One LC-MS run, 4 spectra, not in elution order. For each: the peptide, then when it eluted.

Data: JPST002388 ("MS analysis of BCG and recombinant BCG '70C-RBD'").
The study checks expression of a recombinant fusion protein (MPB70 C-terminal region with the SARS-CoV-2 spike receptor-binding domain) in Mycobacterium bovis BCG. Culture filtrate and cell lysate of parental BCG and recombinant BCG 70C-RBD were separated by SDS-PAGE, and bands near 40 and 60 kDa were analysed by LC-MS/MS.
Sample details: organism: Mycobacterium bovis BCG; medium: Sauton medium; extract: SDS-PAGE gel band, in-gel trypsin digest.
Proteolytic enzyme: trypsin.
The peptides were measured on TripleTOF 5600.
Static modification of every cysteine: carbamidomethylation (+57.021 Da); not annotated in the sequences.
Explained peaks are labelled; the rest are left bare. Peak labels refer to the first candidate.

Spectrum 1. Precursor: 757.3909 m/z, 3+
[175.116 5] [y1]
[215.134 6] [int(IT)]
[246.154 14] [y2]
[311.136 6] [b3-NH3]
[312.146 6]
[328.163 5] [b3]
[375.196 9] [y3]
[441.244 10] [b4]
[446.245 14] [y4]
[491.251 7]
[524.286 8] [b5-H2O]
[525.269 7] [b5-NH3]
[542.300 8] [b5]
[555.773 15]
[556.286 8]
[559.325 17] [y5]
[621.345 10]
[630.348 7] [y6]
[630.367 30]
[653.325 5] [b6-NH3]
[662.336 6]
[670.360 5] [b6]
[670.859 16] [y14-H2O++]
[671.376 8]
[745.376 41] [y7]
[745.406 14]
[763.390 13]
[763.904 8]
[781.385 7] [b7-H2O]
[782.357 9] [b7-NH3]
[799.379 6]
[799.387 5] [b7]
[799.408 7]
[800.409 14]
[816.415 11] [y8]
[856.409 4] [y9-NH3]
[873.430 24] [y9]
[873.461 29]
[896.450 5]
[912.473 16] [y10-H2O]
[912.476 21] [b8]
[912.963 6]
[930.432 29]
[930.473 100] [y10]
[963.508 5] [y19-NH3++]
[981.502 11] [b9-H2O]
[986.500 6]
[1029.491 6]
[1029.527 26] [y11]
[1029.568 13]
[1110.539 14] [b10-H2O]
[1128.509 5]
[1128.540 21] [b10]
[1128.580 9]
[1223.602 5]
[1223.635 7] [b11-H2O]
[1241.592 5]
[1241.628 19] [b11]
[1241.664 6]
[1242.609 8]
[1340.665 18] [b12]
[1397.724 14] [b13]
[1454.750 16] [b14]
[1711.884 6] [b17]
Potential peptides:
#1 QAQITQEISEIVGGAN[+0.9840]ALAEAR (confidence 0.99)
Retention time: 25.1 min

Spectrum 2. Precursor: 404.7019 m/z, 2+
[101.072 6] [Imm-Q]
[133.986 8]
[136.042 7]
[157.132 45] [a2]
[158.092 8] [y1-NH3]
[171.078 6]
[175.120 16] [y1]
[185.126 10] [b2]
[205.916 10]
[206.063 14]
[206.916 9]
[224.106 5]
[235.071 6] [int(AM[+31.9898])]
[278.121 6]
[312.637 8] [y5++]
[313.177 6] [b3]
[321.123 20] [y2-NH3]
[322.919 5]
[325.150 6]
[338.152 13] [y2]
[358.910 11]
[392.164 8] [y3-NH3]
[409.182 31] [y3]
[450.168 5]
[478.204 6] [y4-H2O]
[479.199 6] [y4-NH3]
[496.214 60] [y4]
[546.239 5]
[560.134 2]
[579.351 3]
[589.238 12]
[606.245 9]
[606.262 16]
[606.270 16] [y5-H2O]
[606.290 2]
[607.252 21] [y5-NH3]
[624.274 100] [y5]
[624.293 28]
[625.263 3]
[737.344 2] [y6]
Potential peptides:
#1 AIQSAM[+31.9898]R (confidence 0.90)
Retention time: 9.6 min

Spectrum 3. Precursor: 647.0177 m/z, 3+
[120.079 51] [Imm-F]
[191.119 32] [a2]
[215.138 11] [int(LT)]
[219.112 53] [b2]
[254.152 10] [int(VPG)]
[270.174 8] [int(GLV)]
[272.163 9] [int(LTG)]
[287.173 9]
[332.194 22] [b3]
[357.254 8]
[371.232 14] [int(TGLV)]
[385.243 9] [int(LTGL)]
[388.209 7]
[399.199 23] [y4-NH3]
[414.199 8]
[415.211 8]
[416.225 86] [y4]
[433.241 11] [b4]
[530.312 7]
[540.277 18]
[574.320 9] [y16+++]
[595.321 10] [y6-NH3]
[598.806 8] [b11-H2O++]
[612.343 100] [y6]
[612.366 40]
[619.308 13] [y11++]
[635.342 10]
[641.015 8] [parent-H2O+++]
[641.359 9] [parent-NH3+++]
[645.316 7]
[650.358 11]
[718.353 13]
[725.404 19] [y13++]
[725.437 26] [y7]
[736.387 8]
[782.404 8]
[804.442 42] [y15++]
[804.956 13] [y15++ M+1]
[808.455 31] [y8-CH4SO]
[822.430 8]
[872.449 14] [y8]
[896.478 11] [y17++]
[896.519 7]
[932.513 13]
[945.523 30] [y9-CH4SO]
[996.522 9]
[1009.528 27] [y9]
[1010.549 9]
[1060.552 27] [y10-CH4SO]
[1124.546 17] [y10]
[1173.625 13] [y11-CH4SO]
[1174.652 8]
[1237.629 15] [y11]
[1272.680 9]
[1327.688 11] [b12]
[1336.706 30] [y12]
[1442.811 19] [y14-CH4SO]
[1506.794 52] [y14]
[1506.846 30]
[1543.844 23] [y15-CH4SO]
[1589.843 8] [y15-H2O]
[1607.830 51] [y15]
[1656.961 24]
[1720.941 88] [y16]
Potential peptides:
#1 FALTGLVLDHM[+15.9949]LPVPGSR (confidence 0.99)
Retention time: 23.4 min

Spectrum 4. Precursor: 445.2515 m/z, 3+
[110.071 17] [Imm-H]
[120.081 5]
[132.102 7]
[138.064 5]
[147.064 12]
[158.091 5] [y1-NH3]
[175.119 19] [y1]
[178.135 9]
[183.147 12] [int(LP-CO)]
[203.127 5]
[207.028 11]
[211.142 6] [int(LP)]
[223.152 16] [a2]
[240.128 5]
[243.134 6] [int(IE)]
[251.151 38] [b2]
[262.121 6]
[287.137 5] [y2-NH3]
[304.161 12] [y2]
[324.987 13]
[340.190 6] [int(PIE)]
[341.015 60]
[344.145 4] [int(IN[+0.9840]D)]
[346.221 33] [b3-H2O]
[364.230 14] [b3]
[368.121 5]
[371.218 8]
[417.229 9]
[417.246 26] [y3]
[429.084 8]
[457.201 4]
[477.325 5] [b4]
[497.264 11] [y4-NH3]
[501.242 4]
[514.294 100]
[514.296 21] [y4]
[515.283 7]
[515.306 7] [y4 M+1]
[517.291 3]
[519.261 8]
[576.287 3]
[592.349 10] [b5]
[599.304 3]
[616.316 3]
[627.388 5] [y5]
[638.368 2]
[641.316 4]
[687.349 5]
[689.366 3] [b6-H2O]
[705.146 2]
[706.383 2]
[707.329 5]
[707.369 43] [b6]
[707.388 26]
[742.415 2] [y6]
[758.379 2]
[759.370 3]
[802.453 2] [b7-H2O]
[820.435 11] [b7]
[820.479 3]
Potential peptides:
#1 HLLIN[+0.9840]DLPIER (confidence 0.99)
Retention time: 22.2 min